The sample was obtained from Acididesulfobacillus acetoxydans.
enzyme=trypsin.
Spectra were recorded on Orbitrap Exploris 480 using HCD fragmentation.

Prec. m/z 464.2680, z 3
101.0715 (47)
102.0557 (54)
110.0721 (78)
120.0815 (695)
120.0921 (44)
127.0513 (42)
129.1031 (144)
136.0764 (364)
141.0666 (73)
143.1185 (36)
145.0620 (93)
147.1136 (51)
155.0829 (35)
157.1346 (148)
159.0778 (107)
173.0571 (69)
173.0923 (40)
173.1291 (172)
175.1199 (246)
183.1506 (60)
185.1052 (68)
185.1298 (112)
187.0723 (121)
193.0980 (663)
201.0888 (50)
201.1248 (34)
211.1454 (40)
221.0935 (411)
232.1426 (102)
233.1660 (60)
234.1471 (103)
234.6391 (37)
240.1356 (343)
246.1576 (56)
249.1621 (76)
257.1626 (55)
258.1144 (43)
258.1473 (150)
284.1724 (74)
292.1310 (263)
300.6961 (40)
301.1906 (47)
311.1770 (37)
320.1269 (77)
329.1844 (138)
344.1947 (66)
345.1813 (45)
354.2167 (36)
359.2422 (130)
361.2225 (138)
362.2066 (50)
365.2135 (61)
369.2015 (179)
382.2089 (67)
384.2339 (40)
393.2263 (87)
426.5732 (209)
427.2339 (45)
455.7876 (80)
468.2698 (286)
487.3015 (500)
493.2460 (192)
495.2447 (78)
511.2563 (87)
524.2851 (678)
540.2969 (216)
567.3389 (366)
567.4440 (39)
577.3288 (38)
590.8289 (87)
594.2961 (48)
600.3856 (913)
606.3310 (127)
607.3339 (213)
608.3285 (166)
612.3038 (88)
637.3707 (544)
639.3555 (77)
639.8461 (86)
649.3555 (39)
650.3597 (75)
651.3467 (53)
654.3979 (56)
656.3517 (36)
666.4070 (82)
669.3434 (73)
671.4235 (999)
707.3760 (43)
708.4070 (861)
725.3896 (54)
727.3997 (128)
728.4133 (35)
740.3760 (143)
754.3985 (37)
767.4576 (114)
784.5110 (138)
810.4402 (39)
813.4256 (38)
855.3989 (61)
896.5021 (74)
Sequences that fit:
  LPGGGIETVVVHGR - 0.99
Modifications: none
Theoretical neutral mass: 1389.7728 Da
Precursor error: +6.7 ppm
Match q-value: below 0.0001
Protein: Regulatory protein DeoR (DEACI_0890, A0A8S0W215)
Taxon: Acididesulfobacillus acetoxydans
Precursor neutral mass: 1389.782 Da
Order not fixed by the main ion series: none
Ion assignments: 102.0557 (Imm-E); 110.0721 (Imm-H); 175.1199 (y1); 183.1506 (a2); 185.1052 (y3^2); 211.1454 (b2); 232.1426 (y2); 234.6391 (y4^2); 284.1724 (y5^2); 354.2167 (a5); 369.2015 (y3); 382.2089 (b5); 384.2339 (y7^2); 426.5732 (y13^3); 468.2698 (y4); 567.3389 (y5); 590.8289 (y12^2); 606.3310 (b7-H2O); 639.3555 (y13^2); 666.4070 (y6); 707.3760 (b8-H2O); 725.3896 (b8); 767.4576 (y7); 896.5021 (y8)
Probably mixed in: GSLALQIAR, charge 2, m/z 464.79; its peaks: 145.0620 (b2); 246.1576 (y2); 258.1473 (b3); 329.1844 (b4); 359.2422 (y3); 487.3015 (y4); 600.3856 (y5); 671.4235 (y6); 784.5110 (y7)